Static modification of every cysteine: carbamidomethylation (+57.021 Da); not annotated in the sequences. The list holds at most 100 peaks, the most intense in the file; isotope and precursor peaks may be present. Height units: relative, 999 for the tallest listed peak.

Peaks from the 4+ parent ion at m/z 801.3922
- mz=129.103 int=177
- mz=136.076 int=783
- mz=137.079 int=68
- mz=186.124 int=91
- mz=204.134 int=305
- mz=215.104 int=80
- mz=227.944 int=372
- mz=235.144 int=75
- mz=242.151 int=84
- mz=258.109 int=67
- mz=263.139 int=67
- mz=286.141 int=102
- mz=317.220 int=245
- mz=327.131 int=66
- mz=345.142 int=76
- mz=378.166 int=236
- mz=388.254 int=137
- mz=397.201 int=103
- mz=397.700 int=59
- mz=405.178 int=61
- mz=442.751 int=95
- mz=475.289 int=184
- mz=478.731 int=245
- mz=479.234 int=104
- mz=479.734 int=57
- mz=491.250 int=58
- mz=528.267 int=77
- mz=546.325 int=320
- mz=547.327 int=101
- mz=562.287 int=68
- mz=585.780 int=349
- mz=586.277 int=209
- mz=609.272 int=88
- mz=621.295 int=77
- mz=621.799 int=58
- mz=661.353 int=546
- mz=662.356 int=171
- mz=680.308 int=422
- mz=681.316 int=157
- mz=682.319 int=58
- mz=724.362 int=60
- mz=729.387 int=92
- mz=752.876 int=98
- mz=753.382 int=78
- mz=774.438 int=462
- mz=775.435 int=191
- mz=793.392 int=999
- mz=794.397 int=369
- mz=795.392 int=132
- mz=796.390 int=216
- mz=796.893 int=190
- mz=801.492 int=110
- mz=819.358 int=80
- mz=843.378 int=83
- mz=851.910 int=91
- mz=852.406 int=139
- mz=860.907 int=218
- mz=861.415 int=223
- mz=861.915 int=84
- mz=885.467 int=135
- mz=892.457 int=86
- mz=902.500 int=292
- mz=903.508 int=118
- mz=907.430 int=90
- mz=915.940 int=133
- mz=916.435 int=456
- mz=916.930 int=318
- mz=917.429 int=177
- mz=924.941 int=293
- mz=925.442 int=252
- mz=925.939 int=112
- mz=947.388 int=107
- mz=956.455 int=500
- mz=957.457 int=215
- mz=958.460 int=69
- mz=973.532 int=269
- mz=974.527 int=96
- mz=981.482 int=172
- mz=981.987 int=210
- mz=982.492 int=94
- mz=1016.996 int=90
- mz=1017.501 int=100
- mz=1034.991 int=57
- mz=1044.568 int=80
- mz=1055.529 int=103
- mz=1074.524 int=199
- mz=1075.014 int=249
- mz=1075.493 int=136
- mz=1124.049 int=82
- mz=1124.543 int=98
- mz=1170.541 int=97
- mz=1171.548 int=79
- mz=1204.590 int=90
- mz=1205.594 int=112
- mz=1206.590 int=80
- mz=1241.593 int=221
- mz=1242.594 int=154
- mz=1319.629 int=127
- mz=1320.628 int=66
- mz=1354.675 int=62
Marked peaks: 204.13 is y(2)+ | 317.22 is y(3)+ | 388.25 is y(4)+ | 475.29 is y(5)+ | 546.33 is y(6)+ | 661.35 is y(7)+ | 774.44 is y(8)+ | 902.50 is y(9)+ | 973.53 is y(10)+ | 1044.57 is y(11)+ | 1204.59 is y(12)+ | 1319.63 is y(13)+ | 724.36 is y(14)++ | 752.88 is y(15)++ | 796.39 is y(16)++ | 860.91 is y(17)++ | 924.94 is y(18)++ | 981.48 is y(19)++ | 1017.00 is y(20)++ | 1074.52 is y(21)++ | 1124.05 is y(22)++ | 1205.59 is y(23)++ | 609.27 is b(5)+ | 680.31 is b(6)+ | 793.39 is b(7)+ | 397.20 is b(7)++ | 956.46 is b(8)+ | 478.73 is b(8)++ | 1055.53 is b(9)+ | 528.27 is b(9)++ | 1170.54 is b(10)+ | 585.78 is b(10)++ | 1241.59 is b(11)+ | 621.30 is b(11)++ | 1354.68 is b(12)+ | 129.10 is y(1)-H2O+ | 186.12 is y(2)-H2O+ | 885.47 is y(9)-NH3+ | 442.75 is y(9)-H2O++ | 851.91 is y(17)-H2O++ | 852.41 is y(17)-NH3++ | 915.94 is y(18)-H2O++ | 916.44 is y(18)-NH3++ | 892.46 is b(8)-CH4SO+ | 215.10 is internal-VD | 235.14 is internal-YV-CO | 242.15 is internal-IQ | 258.11 is internal-QE | 263.14 is internal-YV | 286.14 is internal-VDA | 327.13 is internal-QES-H2O | 345.14 is internal-QES | 378.17 is internal-YVD | 405.18 is internal-DFAA | 491.25 is internal-LYVD | 136.08 is Imm-Y | 137.08 is Imm-Y iso1 | 397.70 is b(7)++ iso1 | 479.23 is b(8)++ iso1 | 479.73 is b(8)++ iso2 | 547.33 is y(6)+ iso1 | 586.28 is b(10)++ iso1 | 621.80 is b(11)++ iso1 | 662.36 is y(7)+ iso1 | 681.32 is b(6)+ iso1 | 682.32 is b(6)+ iso2 | 753.38 is y(15)++ iso1 | 775.44 is y(8)+ iso1 | 794.40 is b(7)+ iso1 | 796.89 is y(16)++ iso1 | 861.42 is y(17)++ iso1 | 861.92 is y(17)++ iso2 | 903.51 is y(9)+ iso1 | 916.93 is y(18)-NH3++ iso1 | 917.43 is y(18)-NH3++ iso2 | 925.44 is y(18)++ iso1 | 925.94 is y(18)++ iso2 | 957.46 is b(8)+ iso1 | 958.46 is b(8)+ iso2 | 974.53 is y(10)+ iso1 | 981.99 is y(19)++ iso1 | 982.49 is y(19)++ iso2 | 1017.50 is y(20)++ iso1 | 1124.54 is y(22)++ iso1 | 1171.55 is b(10)+ iso1 | 1242.59 is b(11)+ iso1 | 1320.63 is y(13)+ iso1
Putative IDs:
1. M(+15.99)KDFAALYVDAIQESGKDCAAQLDASALGK: near certain
Calculated mass: 3201.5322 Da | Matched intensity: 90% | Backbone bonds with an ion: 24 of 29 | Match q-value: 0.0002 | Protein match: Apolipoprotein A-I (Apoa1, G5BQH5) | Protein positions: 34-63 | Species: Heterocephalus glaber

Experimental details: The study's record names Mus musculus and Heterocephalus glaber. Sample details: extract: in-gel tryptic digest. The digesting enzyme was trypsin. Spectra were acquired by HCD fragmentation; the instrument was Orbitrap Exploris 480.